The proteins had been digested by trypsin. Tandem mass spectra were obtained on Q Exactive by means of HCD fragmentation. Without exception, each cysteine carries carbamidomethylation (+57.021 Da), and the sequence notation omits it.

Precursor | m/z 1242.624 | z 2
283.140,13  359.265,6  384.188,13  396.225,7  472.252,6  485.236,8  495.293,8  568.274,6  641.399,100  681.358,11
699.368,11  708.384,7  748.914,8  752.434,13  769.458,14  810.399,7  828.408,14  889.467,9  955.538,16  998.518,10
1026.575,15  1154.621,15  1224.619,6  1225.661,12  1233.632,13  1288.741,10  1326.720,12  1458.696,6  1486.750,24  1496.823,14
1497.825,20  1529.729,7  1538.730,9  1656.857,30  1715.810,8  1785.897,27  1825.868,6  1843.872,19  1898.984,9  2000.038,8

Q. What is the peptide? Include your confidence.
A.
1. TPGQTTIEGLCTAQAWQPGQLVK: strong

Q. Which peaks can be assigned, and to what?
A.
| m/z | ion |
|---|---|
| 641.40 | y6 |
| 1656.86 | y15 |
| 1785.90 | y16 |
| 1486.75 | y13 |
| 1843.87 | b17 |
| 955.54 | y8 |
| 1026.58 | y9 |
| 769.46 | y7 |
| 828.41 | b8 |
| 1233.63 | precursor-H2O 2+ |
| 752.43 | y7-NH3 |
| 283.14 | PGQ internal |
| 384.19 | b4 |
| 1225.66 | y11 |
| 1326.72 | y12 |
| 699.37 | b7 |
| 681.36 | b7-H2O |
| 998.52 | b10 |
| 1898.98 | y17 |
| 2000.04 | y18 |
| 485.24 | b5 |
| 495.29 | PGQLV internal |
| 1715.81 | b16 |
| 810.40 | b8-H2O |
| 1529.73 | b15 |
| 396.23 | PGQL internal |
| 359.27 | y3 |
| 568.27 | b6-H2O |
| 1825.87 | b17-H2O |
| 1458.70 | b14 |

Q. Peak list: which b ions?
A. b4, b5, b7, b8, b10, b14, b15, b16 and b17.

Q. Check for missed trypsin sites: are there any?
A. Missed cleavages: none.

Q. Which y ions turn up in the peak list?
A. y3, y6, y7, y8, y9, y11, y12, y13, y15, y16, y17 and y18.

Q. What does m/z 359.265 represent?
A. The ion observed at m/z 359.265 is y3. It represents the last 3 residues (LVK), charge 1+.